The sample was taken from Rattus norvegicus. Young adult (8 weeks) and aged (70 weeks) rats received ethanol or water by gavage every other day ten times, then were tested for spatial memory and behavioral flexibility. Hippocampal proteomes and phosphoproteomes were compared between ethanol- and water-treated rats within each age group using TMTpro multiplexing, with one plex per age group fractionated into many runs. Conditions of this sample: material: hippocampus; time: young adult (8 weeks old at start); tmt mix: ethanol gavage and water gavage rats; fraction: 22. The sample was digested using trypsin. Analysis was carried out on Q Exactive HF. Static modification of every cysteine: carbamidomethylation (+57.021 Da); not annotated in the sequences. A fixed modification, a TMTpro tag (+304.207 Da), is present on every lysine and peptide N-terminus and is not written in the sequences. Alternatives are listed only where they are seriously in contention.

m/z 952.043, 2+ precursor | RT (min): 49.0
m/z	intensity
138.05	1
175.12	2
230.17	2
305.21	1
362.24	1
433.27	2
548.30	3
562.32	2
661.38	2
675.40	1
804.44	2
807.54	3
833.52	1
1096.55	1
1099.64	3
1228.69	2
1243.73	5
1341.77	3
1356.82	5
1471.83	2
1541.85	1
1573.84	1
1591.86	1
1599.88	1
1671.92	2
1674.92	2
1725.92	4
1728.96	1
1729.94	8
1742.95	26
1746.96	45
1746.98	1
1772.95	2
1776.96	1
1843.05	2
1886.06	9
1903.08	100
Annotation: y1+ (175.12), y4+ (807.54), y6+ (1099.64), y7+ (1228.69), y8+ (1341.77), y10+ (1541.85), b1+ (362.24), b2+ (433.27), b3+ (562.32), b4+ (675.40), b5+ (804.44), b7+ (1096.55), b10+ (1728.96), precursor+ (1903.08), whole tag (305.21)
Peptide matches:
1. GAELEYESLKR 90%
Mods: only the fixed ones; Chemical formula: C72[13C]14H141N17[15N]4O26; Theoretical neutral mass: 1902.0708 Da; Matched intensity: 50%; Order taken from the database: Y6-E7, S8-K10